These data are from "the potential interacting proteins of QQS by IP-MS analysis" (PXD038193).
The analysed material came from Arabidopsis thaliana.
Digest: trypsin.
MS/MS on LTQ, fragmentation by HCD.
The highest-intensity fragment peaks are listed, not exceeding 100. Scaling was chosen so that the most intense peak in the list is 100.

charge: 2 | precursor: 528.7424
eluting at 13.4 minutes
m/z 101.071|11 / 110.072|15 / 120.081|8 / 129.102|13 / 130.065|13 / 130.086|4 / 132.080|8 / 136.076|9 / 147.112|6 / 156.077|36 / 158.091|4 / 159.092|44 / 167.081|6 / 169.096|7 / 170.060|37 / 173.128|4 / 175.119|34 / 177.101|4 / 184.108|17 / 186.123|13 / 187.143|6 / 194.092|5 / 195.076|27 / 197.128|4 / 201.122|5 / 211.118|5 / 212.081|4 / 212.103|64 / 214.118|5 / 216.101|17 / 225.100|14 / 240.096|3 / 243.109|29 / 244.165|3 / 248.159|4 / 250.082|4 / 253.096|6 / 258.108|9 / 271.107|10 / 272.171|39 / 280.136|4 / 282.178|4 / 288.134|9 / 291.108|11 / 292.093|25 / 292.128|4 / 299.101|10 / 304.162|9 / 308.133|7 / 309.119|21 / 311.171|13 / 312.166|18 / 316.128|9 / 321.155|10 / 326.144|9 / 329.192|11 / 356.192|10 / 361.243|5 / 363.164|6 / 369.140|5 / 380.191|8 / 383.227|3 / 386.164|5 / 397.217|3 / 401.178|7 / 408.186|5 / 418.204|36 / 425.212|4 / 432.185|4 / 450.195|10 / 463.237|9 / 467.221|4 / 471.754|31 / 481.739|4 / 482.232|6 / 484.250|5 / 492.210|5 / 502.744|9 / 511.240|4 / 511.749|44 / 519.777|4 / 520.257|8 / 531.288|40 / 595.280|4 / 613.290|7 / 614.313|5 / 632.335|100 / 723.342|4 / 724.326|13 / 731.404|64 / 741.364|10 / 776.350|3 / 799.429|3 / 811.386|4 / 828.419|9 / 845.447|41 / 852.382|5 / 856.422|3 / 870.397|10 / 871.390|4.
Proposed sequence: WEQEQISH
Probability correct: 0.99
PTMs: none
Chemical formula: C46H65N13O16
Monoisotopic mass: 1055.4672 Da
Precursor error: +2.9 ppm
Cleavages seen: 7 of 7
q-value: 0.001
Protein: ABC transporter F family member 1 (ABCF1, Q9FJH6)
Location: 314-321
Species: Arabidopsis thaliana
Assignments:
| m/z | ion |
|---|---|
| 101.071 | imm. Q |
| 110.072 | imm. H |
| 156.077 | y(1) |
| 159.092 | imm. W |
| 225.100 | y(2)-H2O |
| 243.109 | y(2) |
| 288.134 | a(2) |
| 316.128 | b(2) |
| 356.192 | y(3) |
| 467.221 | y(4)-NH3 |
| 484.250 | y(4) |
| 595.280 | y(5)-H2O |
| 613.290 | y(5) |
| 723.342 | y(6)-H2O |
| 724.326 | y(6)-NH3 |
| 852.382 | y(7)-H2O |
| 870.397 | y(7) |